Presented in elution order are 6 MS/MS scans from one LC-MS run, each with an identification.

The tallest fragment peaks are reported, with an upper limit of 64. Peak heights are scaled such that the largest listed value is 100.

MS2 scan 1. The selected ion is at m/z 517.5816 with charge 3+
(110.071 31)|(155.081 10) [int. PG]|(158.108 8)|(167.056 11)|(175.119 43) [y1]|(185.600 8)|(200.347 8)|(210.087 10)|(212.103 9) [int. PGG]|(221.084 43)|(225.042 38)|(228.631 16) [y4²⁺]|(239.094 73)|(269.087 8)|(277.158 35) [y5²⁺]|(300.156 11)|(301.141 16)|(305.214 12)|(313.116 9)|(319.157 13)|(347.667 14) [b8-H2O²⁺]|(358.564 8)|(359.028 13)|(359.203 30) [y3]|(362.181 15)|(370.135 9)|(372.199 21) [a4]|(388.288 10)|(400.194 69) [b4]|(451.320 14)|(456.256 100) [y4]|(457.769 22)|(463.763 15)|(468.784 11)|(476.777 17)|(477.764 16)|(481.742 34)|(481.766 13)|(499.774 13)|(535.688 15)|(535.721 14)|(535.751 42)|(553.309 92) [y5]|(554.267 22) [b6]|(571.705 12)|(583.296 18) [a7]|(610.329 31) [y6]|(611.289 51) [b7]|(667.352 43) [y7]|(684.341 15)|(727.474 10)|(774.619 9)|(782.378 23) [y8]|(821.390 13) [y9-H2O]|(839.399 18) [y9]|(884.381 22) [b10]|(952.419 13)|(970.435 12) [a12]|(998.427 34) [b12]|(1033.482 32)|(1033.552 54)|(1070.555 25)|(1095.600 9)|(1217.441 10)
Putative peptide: RGGEPGGTGDGGPPPSR, probability 0.99
Theoretical neutral mass: 1549.7233 Da

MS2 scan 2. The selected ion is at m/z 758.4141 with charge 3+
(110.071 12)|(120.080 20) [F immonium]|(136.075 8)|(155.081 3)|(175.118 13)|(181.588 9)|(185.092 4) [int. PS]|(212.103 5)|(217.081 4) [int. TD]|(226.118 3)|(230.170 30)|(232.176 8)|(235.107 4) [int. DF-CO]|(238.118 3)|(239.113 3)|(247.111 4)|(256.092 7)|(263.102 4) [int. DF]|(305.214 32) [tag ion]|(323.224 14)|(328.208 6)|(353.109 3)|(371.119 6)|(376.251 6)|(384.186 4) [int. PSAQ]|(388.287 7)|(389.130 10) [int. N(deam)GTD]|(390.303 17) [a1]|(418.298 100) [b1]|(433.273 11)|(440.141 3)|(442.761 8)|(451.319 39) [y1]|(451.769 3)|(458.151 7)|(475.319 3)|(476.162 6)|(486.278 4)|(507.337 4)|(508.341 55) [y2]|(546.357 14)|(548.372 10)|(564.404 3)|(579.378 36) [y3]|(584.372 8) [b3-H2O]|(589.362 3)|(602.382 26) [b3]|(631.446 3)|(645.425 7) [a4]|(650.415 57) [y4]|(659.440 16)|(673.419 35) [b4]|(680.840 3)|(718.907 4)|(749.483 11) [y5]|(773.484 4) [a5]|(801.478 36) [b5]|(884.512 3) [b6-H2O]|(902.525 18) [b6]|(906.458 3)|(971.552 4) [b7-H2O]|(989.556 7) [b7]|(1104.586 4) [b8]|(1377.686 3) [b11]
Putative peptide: (tmtpro)-LPSAQTSN(deam)GTDFVAAGK(tmtpro), probability 0.90
Theoretical neutral mass: 2272.2196 Da

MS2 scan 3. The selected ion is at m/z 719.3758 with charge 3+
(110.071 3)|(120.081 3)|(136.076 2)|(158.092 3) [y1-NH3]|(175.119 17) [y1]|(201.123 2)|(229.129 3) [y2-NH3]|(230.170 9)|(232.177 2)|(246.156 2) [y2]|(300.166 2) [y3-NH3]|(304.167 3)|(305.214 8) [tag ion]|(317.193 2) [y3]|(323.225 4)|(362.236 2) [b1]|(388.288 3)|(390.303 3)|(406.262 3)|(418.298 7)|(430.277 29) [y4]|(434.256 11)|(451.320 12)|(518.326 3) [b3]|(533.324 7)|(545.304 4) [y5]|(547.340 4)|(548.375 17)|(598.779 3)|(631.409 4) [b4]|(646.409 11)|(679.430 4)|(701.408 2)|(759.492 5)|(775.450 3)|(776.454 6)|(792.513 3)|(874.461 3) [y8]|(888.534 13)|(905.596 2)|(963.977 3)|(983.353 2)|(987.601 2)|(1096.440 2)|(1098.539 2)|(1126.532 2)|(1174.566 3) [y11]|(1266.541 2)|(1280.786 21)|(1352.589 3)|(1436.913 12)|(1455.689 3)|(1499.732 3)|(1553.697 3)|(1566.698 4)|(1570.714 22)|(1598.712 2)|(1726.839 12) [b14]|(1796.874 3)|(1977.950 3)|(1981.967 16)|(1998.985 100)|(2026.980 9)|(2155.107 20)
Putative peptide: (tmtpro)-GVGIISEGNETVEDIAAR, carrying a sodium ion in place of a proton (+21.982 Da) at an undetermined site, probability 0.90

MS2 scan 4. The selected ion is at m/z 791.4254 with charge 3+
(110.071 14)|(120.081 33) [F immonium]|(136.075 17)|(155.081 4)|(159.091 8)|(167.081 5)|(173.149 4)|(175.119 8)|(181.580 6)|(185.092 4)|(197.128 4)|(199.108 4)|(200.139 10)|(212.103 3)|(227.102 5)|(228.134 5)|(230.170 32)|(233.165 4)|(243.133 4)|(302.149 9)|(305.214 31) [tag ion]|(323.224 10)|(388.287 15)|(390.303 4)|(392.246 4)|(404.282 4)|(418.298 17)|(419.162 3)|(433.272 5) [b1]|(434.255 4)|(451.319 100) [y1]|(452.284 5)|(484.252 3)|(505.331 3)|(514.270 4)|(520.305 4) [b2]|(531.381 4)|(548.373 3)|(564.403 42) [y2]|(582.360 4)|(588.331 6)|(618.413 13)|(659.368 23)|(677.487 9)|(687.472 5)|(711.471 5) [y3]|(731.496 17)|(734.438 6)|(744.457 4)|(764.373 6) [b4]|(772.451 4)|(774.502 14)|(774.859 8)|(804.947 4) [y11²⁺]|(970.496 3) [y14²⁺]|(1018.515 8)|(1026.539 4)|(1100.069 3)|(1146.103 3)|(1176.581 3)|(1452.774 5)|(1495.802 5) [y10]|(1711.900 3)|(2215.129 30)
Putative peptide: (tmtpro)-QSEDLGSQFTEIFIK(tmtpro), carrying a sodium ion in place of a proton (+21.982 Da) at an undetermined site, probability 0.90

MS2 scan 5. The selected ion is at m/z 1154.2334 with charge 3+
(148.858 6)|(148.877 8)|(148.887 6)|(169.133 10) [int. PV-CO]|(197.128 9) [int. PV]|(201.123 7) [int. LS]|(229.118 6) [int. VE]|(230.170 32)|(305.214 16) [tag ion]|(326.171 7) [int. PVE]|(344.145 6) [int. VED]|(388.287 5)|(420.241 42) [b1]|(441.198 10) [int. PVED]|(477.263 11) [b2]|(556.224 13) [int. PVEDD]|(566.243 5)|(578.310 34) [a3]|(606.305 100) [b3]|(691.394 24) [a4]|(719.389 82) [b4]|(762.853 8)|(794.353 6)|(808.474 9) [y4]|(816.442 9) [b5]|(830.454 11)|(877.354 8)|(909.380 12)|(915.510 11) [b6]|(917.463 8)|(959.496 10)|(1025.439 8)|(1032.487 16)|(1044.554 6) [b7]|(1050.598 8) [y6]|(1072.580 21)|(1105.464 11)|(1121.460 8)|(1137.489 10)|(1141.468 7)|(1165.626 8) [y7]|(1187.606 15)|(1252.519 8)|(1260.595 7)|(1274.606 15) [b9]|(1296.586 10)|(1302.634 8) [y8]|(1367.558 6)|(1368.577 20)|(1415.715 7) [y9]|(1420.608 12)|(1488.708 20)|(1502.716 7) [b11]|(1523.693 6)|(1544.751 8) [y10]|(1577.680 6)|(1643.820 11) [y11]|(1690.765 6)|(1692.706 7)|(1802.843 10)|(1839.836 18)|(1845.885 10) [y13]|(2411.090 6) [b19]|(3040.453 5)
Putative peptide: (tmtpro)-DGELPVEDDIDLSDVELDDLEK(tmtpro)DEL with a sodium ion in place of a proton (+21.982 Da); the site is not settled, probability 0.90

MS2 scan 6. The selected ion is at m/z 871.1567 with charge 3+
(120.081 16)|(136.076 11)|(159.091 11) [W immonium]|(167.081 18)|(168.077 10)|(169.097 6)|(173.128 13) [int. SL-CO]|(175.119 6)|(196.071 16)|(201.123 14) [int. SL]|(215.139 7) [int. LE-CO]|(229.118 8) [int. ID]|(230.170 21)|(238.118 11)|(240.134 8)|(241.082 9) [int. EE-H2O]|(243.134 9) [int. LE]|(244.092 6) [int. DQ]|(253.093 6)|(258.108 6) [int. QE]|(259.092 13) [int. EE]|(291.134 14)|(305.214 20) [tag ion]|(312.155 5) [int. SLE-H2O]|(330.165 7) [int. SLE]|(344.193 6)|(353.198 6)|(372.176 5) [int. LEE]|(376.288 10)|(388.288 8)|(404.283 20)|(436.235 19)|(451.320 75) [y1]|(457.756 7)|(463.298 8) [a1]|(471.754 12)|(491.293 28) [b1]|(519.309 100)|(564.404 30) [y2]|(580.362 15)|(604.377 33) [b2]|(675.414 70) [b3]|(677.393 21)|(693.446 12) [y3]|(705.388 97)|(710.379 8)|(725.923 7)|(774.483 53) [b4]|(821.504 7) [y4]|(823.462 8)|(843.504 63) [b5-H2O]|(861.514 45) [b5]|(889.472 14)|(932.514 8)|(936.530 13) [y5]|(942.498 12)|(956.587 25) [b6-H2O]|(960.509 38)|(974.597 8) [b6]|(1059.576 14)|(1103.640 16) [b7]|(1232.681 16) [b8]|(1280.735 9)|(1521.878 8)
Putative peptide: (tmtpro)-WIAVSLEELESIDQEIK(tmtpro) via the M+1 peak, probability 0.99
Theoretical neutral mass: 2609.4449 Da

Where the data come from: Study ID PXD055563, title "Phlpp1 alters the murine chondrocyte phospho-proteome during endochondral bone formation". Taxon: Mus musculus. Sample conditions: material: chondrocytes; extract: total protein (unenriched); fraction: 05. The protease used was trypsin. Recorded on Orbitrap Fusion Lumos.